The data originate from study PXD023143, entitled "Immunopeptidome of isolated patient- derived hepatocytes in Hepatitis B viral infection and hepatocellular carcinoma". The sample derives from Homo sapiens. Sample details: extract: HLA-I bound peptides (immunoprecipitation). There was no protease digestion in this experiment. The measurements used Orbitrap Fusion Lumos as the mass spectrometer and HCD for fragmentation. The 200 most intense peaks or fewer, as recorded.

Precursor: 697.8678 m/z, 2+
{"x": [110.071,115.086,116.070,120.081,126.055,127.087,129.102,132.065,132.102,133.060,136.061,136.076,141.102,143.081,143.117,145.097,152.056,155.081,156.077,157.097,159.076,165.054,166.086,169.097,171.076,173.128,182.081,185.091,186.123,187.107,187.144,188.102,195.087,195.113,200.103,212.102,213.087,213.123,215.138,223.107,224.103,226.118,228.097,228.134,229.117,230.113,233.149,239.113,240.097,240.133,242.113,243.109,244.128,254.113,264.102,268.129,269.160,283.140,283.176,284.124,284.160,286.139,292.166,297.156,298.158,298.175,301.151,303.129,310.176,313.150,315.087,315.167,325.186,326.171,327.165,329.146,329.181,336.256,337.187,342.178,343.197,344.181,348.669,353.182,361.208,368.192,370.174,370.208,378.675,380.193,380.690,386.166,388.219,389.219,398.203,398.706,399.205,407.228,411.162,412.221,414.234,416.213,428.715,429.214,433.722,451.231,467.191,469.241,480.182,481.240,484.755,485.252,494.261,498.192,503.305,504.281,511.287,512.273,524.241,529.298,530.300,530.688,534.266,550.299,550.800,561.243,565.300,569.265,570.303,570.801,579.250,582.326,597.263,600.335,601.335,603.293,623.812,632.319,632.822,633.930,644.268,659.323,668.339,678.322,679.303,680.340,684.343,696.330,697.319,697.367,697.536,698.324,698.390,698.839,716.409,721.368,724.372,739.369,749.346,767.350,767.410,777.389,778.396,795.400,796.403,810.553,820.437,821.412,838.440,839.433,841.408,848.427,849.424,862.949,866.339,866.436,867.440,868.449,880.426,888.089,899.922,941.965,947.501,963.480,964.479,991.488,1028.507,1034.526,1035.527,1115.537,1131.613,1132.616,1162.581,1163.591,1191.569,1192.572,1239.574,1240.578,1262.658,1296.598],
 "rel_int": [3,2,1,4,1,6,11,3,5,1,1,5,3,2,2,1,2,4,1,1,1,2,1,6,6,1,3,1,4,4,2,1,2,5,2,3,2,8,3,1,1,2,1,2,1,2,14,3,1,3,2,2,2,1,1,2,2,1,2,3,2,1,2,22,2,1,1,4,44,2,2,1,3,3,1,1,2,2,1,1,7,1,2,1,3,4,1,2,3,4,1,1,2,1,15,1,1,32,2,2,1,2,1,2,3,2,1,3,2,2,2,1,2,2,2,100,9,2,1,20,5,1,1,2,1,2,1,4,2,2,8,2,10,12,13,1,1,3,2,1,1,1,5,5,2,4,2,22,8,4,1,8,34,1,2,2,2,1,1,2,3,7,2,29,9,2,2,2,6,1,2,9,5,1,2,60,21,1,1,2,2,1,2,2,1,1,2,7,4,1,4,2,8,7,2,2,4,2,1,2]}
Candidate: HTGDSVVVAPAQTL (very strong)
Modifications: none | Molecular formula: C60H99N17O21 | Error: +0.6 ppm | Explained intensity: 39% | Bonds covered: 11 of 13 | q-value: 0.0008 | Source protein: Carbamoyl-phosphate synthase [ammonia], mitochondrial (CPS1, P31327) | Position in protein: 659-672 | Taxon: Homo sapiens | Precursor neutral mass: 1393.721 Da | Order taken from the database: H1-T2, G3-D4
Interpreted peaks: 132.102 y1 +L, 233.149 y2 +T, 361.208 y3 +Q, 529.298 y5 +PA, 600.335 y6 +A, 239.113 b2 +HT, 411.162 b4 +GD, 498.192 b5 +S, 597.263 b6 +V, 348.669 b7(2+) +V, 795.400 b8 +V, 398.203 b8(2+), 866.436 b9 +A, 433.722 b9(2+), 963.480 b10 +P, 1034.526 b11 +A, 1162.581 b12 +Q, 632.319 b13(2+) +T, 215.138 y2-H2O, 343.197 y3-H2O, 344.181 y3-NH3, 414.234 y4-H2O, 511.287 y5-H2O, 512.273 y5-NH3, 582.326 y6-H2O, 480.182 b5-H2O, 579.250 b6-H2O, 678.322 b7-H2O, 777.389 b8-H2O, 848.427 b9-H2O, 623.812 b13-NH3(2+), 569.265 a6, 838.440 a9, 240.133 int. APA, 283.140 int. AQT-H2O, 297.156 int. PAQ, 301.151 int. AQT, 368.192 int. APAQ, 110.071 imm(H), 298.158 int. PAQ 13C, 398.706 b8(2+) 13C, 399.205 b8(2+) 13C2, 530.300 y5 13C, 632.822 b13(2+) 13C, 778.396 b8-H2O 13C, 796.403 b8 13C, 849.424 b9-H2O 13C, 867.440 b9 13C, 868.449 b9 13C2, 964.479 b10 13C, 1035.527 b11 13C, 1163.591 b12 13C